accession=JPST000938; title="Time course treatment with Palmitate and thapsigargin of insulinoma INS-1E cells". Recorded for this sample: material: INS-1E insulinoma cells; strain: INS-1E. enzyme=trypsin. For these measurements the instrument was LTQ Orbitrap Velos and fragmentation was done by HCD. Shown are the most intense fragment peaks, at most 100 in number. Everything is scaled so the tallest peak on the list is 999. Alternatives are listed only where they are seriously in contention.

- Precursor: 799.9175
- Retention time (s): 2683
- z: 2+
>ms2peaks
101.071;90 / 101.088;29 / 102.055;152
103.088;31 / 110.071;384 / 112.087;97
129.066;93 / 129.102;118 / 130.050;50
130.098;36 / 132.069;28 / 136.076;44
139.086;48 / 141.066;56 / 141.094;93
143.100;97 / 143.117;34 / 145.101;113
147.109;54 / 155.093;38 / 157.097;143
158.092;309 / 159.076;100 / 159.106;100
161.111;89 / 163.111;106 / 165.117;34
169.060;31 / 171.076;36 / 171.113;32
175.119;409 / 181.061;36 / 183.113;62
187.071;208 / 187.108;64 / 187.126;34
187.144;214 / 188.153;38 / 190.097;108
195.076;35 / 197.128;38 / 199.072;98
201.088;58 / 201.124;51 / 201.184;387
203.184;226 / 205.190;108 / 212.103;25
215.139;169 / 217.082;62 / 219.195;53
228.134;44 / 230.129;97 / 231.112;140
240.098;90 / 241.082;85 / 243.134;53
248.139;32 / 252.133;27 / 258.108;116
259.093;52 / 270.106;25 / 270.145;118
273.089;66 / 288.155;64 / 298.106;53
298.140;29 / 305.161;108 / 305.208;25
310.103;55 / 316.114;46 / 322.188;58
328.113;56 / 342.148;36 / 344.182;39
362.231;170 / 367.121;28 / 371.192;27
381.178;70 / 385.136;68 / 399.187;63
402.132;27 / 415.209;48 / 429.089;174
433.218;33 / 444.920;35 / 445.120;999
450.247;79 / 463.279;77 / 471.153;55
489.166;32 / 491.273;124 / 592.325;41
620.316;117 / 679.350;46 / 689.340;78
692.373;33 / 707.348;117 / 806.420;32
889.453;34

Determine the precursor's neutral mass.
Computed: 1597.820 Da. Method: (m/z − 1.00728) × 2.

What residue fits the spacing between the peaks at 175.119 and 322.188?
Peak-to-peak difference 147.069; matches phenylalanine (F), residue mass 147.068.

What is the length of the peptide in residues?
11 residues long.

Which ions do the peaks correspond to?
m/z 175.119: y1 +R
m/z 322.188: y2 +F
m/z 450.247: y3 +Q
m/z 692.373: y5 +LE
m/z 362.231: b1 +(+304.21)-G
m/z 491.273: b2 +E
m/z 620.316: b3 +E
m/z 707.348: b4 +S
m/z 806.420: b5 +V
m/z 158.092: y1-NH3
m/z 305.161: y2-NH3
m/z 433.218: y3-NH3
m/z 689.340: b4-H2O
m/z 889.453: b6-H2O
m/z 463.279: a2
m/z 592.325: a3
m/z 679.350: a4
m/z 101.071: Q immonium
m/z 102.055: E immonium
m/z 112.087: R-NH3 immonium
m/z 305.208: intact tag

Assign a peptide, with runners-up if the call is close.
(+304.21)-GEESVTLEQFR
Confidence: 99%

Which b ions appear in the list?
b1, b2, b3, b4 and b5.

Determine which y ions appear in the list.
y1, y2, y3 and y5.

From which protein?
Zinc finger ZZ-type and EF-hand domain containing 1 (Zzef1, D3ZG78, Rattus norvegicus), residues 91 to 101.